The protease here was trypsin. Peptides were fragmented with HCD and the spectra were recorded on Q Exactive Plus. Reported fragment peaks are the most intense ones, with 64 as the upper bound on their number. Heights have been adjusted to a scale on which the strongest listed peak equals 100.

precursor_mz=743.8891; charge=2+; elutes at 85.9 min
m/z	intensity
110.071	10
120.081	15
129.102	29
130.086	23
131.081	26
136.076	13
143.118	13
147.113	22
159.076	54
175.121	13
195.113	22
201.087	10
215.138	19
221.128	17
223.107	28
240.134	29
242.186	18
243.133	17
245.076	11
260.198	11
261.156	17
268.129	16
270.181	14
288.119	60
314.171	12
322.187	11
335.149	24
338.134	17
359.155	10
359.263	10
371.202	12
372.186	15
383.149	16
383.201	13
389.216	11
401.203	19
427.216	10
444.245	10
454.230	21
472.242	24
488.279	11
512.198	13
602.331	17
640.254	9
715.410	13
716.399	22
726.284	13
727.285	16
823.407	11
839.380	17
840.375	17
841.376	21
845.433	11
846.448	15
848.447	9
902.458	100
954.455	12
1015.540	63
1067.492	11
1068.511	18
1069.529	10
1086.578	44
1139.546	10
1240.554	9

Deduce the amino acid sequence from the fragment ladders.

Charge 2+ and m/z 743.8891 put the neutral mass of the precursor at 1485.764 Da.

y series, reading in from the C-terminus, initial value water plus a proton (19.018):
y1 147.113: +128.095 = K
y2 260.198: +113.085 = L/I
y3 359.263: +99.065 = V
y(n) 716.399: +357.136 = a stretch of undetermined residues
y(n) 845.433: +129.034 = E
y(n) 902.458: +57.025 = G
y(n) 1015.540: +113.082 = L/I
y(n) 1086.578: +71.038 = A
Delta mass, final y ion to intact peptide (MH+): 400.19 = a stretch of undetermined residues

b ions in order from the N-terminus, measured from a proton (1.007):
b2 159.076: +158.069 = perhaps A + S, or G + T (order unknown)
b3 288.119: +129.043 = E
b4 401.203: +113.084 = L/I
b5 472.242: +71.039 = A

From these steps alone: [158.069]ELALGE[357.136]VLK. Each L may be isoleucine.

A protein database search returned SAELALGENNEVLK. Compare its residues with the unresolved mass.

SA weighs 158.069, for the gap of 158.069.
NNE weighs 357.128, for the gap of 357.136.
Calculated mass 1485.767 Da; observed 1485.764 Da.

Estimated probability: 99%
Peak assignments:
m/z 147.113: y1
m/z 260.198: y2
m/z 359.263: y3
m/z 716.399: y6
m/z 845.433: y7
m/z 902.458: y8
m/z 1015.540: y9
m/z 1086.578: y10
m/z 159.076: b2
m/z 288.119: b3
m/z 401.203: b4
m/z 472.242: b5
m/z 129.102: y1-H2O
m/z 130.086: y1-NH3
m/z 242.186: y2-H2O
m/z 454.230: b5-H2O
m/z 131.081: a2
m/z 444.245: a5
m/z 201.087: internal AE
m/z 215.138: internal EL-CO
m/z 243.133: internal EL
m/z 314.171: internal AEL